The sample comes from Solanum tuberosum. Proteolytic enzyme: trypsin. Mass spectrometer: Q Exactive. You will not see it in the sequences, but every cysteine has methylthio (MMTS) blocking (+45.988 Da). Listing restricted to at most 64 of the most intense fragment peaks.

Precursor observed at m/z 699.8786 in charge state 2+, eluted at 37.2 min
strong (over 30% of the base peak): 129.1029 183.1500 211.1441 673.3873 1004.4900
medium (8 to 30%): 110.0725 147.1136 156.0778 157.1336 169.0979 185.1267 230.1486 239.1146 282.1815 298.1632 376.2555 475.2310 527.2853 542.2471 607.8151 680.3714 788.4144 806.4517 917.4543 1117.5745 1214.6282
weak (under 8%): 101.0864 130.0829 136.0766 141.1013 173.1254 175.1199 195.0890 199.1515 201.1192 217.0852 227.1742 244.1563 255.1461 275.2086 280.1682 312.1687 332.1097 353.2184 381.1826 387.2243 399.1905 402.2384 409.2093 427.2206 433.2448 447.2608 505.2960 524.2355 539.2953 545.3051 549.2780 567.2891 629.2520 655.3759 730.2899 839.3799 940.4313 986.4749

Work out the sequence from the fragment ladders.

The 2+ precursor ion, m/z 699.8786, has neutral mass 1397.743 Da.

y series, reading in from the C-terminus, initial value water plus a proton (19.018):
y1 147.1136: +128.0958 = K
y2 275.2086: +128.0950 = K
y3 376.2555: +101.0469 = T
y4 505.2960: +129.0405 = E
y6 673.3873: +168.0913 = a gap (could be A + P, in either order)
y7 788.4144: +115.0271 = D
y8 917.4543: +129.0399 = E
y9 1004.4900: +87.0357 = S
y10 1117.5745: +113.0845 = L/I
y11 1214.6282: +97.0537 = P
The gap from the last y ion to the whole peptide (MH+) is 184.12, which corresponds to a gap (could be A + L/I, in either order)

The b series goes from the N-terminus, and its starting value is a proton (1.007):
b2 185.1267: +184.1194 = a gap (could be A + L/I, in either order)
b3 282.1815: +97.0548 = P

Sequence with mass gaps: [184.1194]PLSED[168.0913]ETKK. I and L are not distinguished.

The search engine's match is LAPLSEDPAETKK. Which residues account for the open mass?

LA accounts for the 184.1194 gap (calc. 184.121).
PA accounts for the 168.0913 gap (calc. 168.090).
Total: 1397.740 Da calculated, 1397.743 Da from the precursor.

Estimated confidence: 0.99
Identified fragments: 129.1029 -> y1-H2O, 141.1013 -> AP-CO internal, 147.1136 -> y1, 157.1336 -> a2, 169.0979 -> AP internal, 183.1500 -> PL-CO internal, 185.1267 -> b2, 211.1441 -> PL internal, 230.1486 -> TK internal, 275.2086 -> y2, 282.1815 -> b3, 332.1097 -> SED internal, 376.2555 -> y3, 399.1905 -> PAET internal, 427.2206 -> PLSE internal, 505.2960 -> y4, 527.2853 -> PAETK internal, 542.2471 -> PLSED internal, 607.8151 -> y11++, 655.3759 -> y6-H2O, 673.3873 -> y6, 788.4144 -> y7, 917.4543 -> y8, 986.4749 -> y9-H2O, 1004.4900 -> y9, 1117.5745 -> y10, 1214.6282 -> y11